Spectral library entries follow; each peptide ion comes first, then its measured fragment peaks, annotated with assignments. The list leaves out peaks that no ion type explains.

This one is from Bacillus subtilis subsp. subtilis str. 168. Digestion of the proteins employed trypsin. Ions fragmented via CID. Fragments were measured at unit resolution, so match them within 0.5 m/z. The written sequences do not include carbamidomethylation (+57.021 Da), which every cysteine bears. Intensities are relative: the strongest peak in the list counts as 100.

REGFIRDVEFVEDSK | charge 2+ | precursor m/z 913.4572
  551.9, 2 (b9++)
  724.5, 4 (y6)
  739.7, 12 (b12++)
  797.2, 100 (b13++)
  840.5, 7 (b14++)
  857.6, 2 (b7-NH3)
  874.5, 7 (b7)
  875.6, 4 (b7 M+1)
  904.8, 18 (precursor-H2O++)
  952.6, 7 (y8)
  953.6, 3 (y8 M+1)
  973.7, 2 (b8)
  1541.0, 2 (y13)
Probability: 0.99

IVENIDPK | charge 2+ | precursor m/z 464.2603
  185.1, 19 (a2)
  213.1, 16 (b2)
  244.1, 37 (y2)
  359.2, 7 (y3)
  455.4, 15 (precursor-H2O++)
  552.4, 4 (b5-NH3)
  569.4, 8 (b5)
  586.4, 9 (y5)
  667.4, 4 (b6-NH3)
  684.3, 62 (b6)
  697.4, 2 (y6-H2O)
  715.4, 100 (y6)
  716.3, 3 (y6 M+1)
  814.5, 8 (y7)
Probability: 0.99